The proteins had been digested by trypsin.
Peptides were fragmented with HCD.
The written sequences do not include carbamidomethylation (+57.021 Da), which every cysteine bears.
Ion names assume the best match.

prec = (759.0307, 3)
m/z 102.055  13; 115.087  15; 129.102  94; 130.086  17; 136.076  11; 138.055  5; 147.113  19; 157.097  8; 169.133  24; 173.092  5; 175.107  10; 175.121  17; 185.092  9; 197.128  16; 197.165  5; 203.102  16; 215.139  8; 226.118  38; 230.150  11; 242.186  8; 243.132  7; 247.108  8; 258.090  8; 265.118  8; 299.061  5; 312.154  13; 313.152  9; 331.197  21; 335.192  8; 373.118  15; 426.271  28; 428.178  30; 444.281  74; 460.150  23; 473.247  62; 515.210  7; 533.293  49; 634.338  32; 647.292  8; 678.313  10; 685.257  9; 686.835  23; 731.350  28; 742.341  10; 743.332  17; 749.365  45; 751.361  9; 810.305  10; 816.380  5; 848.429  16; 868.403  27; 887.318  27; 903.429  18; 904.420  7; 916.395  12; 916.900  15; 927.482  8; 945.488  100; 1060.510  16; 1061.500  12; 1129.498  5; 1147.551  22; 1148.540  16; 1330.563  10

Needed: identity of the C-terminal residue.
Lysine (K).

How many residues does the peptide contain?
21 residues in total.

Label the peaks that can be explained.
y1-H2O (129.102), y1-NH3 (130.086), y1 (147.113), b3-H2O++ (157.097), int. PV-CO (169.133), a2 (175.107), b2-H2O (185.092), int. PV (197.128), b2 (203.102), int. PQ (226.118), y2-H2O (230.150), int. KI (242.186), int. PC (258.090), int. DPV (312.154), int. SPQ (313.152), b3 (331.197), y3 (335.192), int. PCD (373.118), b4-H2O (426.271), int. DSPQ (428.178), b4 (444.281), int. PCDS (460.150), y9++ (473.247), y5 (533.293), y6 (634.338), y13-NH3++ (678.313), int. PCDSPQ (685.257), y13++ (686.835), y7-H2O (731.350), y7 (749.365), b7 (816.380), y8 (848.429), b8 (903.429), y17++ (916.395), y17++ 13C (916.900), y9-H2O (927.482), y9 (945.488), y10 (1060.510), y11 (1147.551)

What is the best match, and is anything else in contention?
TTKIPCDSPQSDPVDTPTSTK
Assignment confidence: 0.99

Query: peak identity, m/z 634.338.
m/z 634.338 is assigned as y6, that is, the last 6 residues (TPTSTK), charge 1+.

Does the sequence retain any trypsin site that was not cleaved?
1; cleavage was missed after K3.

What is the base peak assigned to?
At m/z 945.488 the ion is y9, which denotes the last 9 residues (PVDTPTSTK), charge 1+.